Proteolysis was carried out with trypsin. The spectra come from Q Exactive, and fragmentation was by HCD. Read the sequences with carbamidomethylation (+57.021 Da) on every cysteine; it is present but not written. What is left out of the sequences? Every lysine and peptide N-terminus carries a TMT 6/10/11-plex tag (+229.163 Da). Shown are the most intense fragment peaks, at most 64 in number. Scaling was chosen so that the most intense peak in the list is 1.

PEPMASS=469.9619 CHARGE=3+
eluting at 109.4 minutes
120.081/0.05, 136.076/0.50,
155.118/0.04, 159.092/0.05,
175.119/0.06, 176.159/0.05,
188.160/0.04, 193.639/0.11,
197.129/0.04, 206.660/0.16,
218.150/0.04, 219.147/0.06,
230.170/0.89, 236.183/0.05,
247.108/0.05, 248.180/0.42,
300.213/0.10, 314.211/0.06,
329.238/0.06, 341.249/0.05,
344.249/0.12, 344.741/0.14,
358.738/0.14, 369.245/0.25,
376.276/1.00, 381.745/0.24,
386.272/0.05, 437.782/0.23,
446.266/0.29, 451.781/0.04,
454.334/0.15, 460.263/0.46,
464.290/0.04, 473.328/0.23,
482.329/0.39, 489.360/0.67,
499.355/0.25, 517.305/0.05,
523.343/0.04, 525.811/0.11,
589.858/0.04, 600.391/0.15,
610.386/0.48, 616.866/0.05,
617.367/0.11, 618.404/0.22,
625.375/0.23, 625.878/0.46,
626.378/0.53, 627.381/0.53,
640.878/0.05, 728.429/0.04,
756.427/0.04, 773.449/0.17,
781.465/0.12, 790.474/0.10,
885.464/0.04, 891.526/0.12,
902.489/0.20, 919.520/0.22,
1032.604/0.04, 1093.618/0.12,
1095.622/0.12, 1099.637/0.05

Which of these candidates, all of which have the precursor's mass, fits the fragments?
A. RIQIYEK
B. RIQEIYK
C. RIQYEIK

The answer is RIQYEIK, option C.

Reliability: 99%
Annotated peaks:
imm(Y)	136.076
b1++	193.639
tag ion	230.170
b3++	314.211
y1	376.276
b1	386.272
b5++	460.263
p-NH3+++	464.290
b2-NH3	482.329
y2	489.360
b2	499.355
y3-H2O	600.391
b3-NH3	610.386
y3	618.404
b4-NH3	773.449
y4	781.465
b4	790.474
a5	891.526
b5-NH3	902.489
b5	919.520
b6	1032.604